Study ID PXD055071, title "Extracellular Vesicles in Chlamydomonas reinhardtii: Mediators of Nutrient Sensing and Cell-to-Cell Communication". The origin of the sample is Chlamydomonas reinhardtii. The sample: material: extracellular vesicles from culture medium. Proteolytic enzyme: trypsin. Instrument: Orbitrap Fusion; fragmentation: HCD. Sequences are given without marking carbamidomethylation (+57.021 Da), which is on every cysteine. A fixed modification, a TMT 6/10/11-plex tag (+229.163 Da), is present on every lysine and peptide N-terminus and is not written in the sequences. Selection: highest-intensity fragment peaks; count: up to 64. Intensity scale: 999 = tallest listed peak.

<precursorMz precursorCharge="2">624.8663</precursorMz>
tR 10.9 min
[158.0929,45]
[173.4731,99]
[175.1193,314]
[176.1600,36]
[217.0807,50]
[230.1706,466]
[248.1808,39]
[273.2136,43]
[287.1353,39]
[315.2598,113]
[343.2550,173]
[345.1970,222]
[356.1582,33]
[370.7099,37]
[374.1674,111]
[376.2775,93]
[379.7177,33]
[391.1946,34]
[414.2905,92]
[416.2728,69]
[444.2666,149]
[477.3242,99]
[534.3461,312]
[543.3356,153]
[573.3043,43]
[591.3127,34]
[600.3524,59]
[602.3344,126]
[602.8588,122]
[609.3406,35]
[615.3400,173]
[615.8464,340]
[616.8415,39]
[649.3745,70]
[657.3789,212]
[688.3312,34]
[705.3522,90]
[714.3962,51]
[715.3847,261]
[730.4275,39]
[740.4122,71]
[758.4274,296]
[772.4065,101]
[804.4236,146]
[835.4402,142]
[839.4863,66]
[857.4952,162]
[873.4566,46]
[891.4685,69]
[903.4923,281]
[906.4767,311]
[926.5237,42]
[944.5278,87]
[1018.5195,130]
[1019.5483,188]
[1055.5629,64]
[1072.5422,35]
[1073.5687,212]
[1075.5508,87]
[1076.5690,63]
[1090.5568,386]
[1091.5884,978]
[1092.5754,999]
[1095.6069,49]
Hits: {"IAGEDGTK": "firm"}
Modified residues: only the fixed ones
Mass error: +4.3 ppm
Explained intensity: 24%
Cleavages seen: 6 of 7
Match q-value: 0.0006
Source protein: Uncharacterized protein (CHLRE_06g304350v5, A8IN92)
Position in protein: 61-68
Organism: Chlamydomonas reinhardtii
Explained peaks:
| m/z | ion |
|---|---|
| 230.1706 | intact tag |
| 534.3461 | y3+ |
| 906.4767 | y7+ |
| 715.3847 | b5+ |
| 343.2550 | b1+ |
| 835.4402 | y6+ |
| 315.2598 | a1+ |
| 772.4065 | b6+ |
| 477.3242 | y2+ |
| 376.2775 | y1+ |
| 414.2905 | b2+ |
| 649.3745 | y4+ |
| 600.3524 | b4+ |
| 873.4566 | b7+ |
Looks chimeric with: DVVNTVSER, charge 2, m/z 624.34; its peaks: y1+ 175.1193, y3+ 391.1946, b2+ 444.2666, b3+ 543.3356, y5+ 591.3127, b4+ 657.3789, y6+ 705.3522, b5+ 758.4274, y7+ 804.4236, b6+ 857.4952, y8+ 903.4923, b7+ 944.5278, b8+ 1073.5687